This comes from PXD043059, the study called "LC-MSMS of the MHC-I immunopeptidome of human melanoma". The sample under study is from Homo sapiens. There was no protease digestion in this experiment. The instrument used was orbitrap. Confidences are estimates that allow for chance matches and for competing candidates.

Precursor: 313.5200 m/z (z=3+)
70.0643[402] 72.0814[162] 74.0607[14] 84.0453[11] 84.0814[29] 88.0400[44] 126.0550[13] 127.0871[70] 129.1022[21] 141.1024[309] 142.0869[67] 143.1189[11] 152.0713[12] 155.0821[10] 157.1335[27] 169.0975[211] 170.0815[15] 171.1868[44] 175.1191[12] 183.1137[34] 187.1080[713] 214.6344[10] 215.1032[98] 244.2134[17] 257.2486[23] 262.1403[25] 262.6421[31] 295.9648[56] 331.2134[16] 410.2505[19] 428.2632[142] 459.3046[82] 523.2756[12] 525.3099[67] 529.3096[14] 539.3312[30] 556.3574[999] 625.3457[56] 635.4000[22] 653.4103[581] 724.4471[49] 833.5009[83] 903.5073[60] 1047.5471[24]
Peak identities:
74.0607  y1++
459.3046  y4
556.3574  y5
653.4103  y6
724.4471  y7
215.1032  b2
129.1022  y1-H2O
539.3312  y5-NH3
88.0400  a1
187.1080  a2
127.0871  internal PG-CO
141.1024  internal AP-CO
155.0821  internal PG
169.0975  internal AP
410.2505  internal PGVR
70.0643  Imm-P
72.0814  Imm-V
84.0814  Imm-K-NH3
First choice: DVAPPGVRK
How sure: 98%
Mods: none | Elemental formula: C41H71N13O12 | Calculated mass: 937.5345 Da | Explained intensity: 81% | Protein: Probable ATP-dependent RNA helicase DHX34 (DHX34, Q14147) | Taxon: Homo sapiens | Residues the ladder does not order: D1-V2, G6-R8